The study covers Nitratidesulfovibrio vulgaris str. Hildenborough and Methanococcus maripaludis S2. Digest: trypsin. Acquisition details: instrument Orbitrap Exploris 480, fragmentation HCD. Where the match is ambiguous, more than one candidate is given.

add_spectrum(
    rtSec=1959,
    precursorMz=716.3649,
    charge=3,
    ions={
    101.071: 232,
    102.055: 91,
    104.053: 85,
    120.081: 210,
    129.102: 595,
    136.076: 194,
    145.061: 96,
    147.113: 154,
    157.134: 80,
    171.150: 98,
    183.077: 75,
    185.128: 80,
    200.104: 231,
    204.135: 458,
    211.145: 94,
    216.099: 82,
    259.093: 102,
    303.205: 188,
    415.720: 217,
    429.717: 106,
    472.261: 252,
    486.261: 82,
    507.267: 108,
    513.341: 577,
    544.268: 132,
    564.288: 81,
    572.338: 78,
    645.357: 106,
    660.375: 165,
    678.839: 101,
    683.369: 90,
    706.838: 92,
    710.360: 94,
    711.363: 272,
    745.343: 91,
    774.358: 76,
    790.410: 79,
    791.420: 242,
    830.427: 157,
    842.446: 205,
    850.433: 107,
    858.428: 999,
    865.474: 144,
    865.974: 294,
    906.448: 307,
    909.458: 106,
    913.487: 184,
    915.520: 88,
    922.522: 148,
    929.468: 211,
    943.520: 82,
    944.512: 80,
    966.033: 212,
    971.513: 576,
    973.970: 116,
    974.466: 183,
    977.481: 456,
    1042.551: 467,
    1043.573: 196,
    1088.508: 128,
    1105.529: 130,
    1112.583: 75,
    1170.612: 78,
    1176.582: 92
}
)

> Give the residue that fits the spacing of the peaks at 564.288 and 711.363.
The difference is 147.075, which corresponds to phenylalanine (F), residue mass 147.068.

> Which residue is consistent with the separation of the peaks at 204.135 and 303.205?
A residue mass of 99.068, that of valine (V), matches the observed gap of 99.070.

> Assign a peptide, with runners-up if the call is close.
IANAHGFFIAQADMM(+15.99)PLVGK (strong, 95%)

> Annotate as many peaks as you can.
- 101.07: imm. Q
- 104.05: imm. M
- 120.08: imm. F
- 129.10: y1-H2O
- 147.11: y1
- 157.13: a2
- 185.13: b2
- 200.10: internal-AQ
- 204.14: y2
- 211.15: internal-PL
- 303.21: y3
- 429.72: b8²⁺
- 486.26: b9²⁺
- 507.27: b5
- 513.34: y5
- 544.27: y10-H2O²⁺
- 564.29: b6
- 660.38: y6
- 678.84: b13²⁺
- 683.37: a7
- 710.36: prec-H2O³⁺
- 711.36: b7
- 791.42: y7
- 830.43: a8
- 842.45: y8-CH4SO
- 858.43: b8
- 906.45: y8
- 913.49: y9-CH4SO
- 943.52: a9
- 971.51: b9
- 977.48: y9
- 1042.55: b10
- 1088.51: y10-NH3
- 1105.53: y10
- 1112.58: y11-CH4SO
- 1170.61: b11
- 1176.58: y11

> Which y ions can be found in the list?
y1, y2, y3, y5, y6, y7, y8, y9, y10 and y11.

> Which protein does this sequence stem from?
Large ribosomal subunit protein uL1 (rpl1, Q6M0L0, Methanococcus maripaludis), residues 98 to 117.